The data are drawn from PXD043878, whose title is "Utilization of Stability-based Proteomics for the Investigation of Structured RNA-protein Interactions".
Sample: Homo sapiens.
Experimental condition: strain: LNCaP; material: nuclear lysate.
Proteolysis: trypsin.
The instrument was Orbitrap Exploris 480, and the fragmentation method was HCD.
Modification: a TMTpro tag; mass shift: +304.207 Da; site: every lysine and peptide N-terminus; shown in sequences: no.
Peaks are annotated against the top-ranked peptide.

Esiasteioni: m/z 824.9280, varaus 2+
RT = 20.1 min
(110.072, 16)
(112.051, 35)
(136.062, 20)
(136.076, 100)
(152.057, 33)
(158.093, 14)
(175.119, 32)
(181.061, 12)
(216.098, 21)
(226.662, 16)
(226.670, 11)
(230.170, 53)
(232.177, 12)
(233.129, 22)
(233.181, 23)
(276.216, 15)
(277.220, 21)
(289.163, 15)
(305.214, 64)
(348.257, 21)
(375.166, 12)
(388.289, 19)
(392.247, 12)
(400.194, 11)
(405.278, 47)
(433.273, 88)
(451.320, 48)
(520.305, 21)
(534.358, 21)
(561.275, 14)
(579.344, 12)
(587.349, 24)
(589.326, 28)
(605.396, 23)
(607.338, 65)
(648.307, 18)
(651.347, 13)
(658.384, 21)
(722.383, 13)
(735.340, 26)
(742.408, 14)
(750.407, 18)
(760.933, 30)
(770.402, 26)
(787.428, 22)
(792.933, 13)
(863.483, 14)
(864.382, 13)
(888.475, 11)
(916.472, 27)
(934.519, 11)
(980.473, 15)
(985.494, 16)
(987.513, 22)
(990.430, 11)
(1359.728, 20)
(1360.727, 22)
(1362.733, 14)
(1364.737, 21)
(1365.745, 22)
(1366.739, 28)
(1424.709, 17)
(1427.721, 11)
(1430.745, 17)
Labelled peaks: 451.320 = y1 +K | 433.273 = b1 +Q | 651.347 = b3 +M(+15.99)A | 722.383 = b4 +A | 980.473 = b6 +EE | 534.358 = y2-64 | 605.396 = y3-64 | 863.483 = y5-64 | 934.519 = y6-64 | 587.349 = b3-64 | 658.384 = b4-64 | 787.428 = b5-64 | 916.472 = b6-64 | 987.513 = b7-64 | 405.278 = a1 | 792.933 = precursor-64^2+ | 305.214 = tag ion
Proposed peptide: QM(+15.99)AAEEAM(+15.99)K
Confidence: highly likely, 90%
Molecular formula: C56[13C]14H119N13[15N]4O23S2
Precursor error: -2.6 ppm
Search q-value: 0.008
From protein: Double-stranded RNA-specific adenosine deaminase (ADAR, P55265)
Location: 670-678
Precursor neutral mass: 1647.841 Da
Order not shown by the fragments: M2-A3, A7-M8